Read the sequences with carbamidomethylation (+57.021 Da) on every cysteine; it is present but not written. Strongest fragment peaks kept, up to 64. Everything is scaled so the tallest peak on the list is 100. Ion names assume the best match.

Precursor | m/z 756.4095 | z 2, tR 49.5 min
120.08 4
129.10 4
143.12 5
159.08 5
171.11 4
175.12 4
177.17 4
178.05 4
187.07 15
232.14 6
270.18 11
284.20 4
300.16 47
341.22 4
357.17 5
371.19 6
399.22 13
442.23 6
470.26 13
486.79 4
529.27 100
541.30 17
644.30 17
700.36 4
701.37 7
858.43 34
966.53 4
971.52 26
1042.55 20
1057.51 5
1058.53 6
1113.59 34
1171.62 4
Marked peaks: 175.12 y1 +R, 232.14 y2 +G, 529.27 y5 +PAE, 644.30 y6 +D, 858.43 y8 +TL, 971.52 y9 +I, 1042.55 y10 +A, 1113.59 y11 +A, 187.07 b2 +DA, 300.16 b3 +L, 399.22 b4 +V, 470.26 b5 +A, 541.30 b6 +A, 159.08 a2, 143.12 int. VA-CO, 171.11 int. VA, 284.20 int. ALV
Peptide call: DALVAAITLDPAEGR
Est. probability: 0.99
Elemental formula: C65H110N18O23; Calculated mass: 1510.7991 Da; Error: +3.5 ppm; From protein: Trehalose-6-phosphate synthase (RAM_44490, A0A9R0P710); Position in protein: 434-448; Organism: Amycolatopsis mediterranei; Order not shown by the fragments: D1-A2, T8-L9, P11-E13

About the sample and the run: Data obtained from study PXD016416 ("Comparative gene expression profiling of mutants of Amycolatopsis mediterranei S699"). The specimen is from Amycolatopsis mediterranei S699. Cleavage enzyme: trypsin. MS/MS acquired on Q Exactive.